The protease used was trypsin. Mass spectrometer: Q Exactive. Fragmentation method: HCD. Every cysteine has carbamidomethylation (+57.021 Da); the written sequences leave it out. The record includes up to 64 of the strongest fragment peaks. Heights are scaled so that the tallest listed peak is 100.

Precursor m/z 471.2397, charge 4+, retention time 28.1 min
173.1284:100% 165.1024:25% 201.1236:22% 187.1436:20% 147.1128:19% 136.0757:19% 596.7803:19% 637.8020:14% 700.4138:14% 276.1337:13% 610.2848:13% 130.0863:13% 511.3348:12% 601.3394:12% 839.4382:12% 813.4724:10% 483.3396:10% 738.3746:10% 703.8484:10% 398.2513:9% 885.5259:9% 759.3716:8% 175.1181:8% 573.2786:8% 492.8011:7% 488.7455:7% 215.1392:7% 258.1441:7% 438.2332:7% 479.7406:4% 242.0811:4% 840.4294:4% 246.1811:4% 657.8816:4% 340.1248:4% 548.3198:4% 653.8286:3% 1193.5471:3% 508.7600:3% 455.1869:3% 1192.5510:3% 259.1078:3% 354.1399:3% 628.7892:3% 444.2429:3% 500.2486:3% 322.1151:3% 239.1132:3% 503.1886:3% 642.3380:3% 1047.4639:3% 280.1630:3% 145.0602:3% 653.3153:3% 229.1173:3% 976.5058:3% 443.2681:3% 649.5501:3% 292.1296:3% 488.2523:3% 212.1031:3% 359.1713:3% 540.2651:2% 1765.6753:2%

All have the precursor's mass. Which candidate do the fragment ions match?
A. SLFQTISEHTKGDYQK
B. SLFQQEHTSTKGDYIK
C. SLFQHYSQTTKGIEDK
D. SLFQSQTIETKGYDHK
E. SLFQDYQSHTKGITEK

The answer is A.

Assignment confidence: firm
Fragment ions: 147.1128 -> y1 | 438.2332 -> y3 | 610.2848 -> y5 | 738.3746 -> y6 | 839.4382 -> y7 | 488.7455 -> y8 2+ | 1192.5510 -> y10 | 596.7803 -> y10 2+ | 653.3153 -> y11 2+ | 703.8484 -> y12 2+ | 201.1236 -> b2 | 130.0863 -> y1-NH3 | 258.1441 -> y2-NH3 | 479.7406 -> y8-H2O 2+ | 759.3716 -> y13-NH3 2+ | 173.1284 -> a2 | 187.1436 -> internal TI-CO | 215.1392 -> internal TI | 239.1132 -> internal HT | 276.1337 -> internal FQ | 292.1296 -> internal YQ | 354.1399 -> internal SEH | 455.1869 -> internal SEHT | 136.0757 -> imm. Y | 1193.5471 -> y10 iso1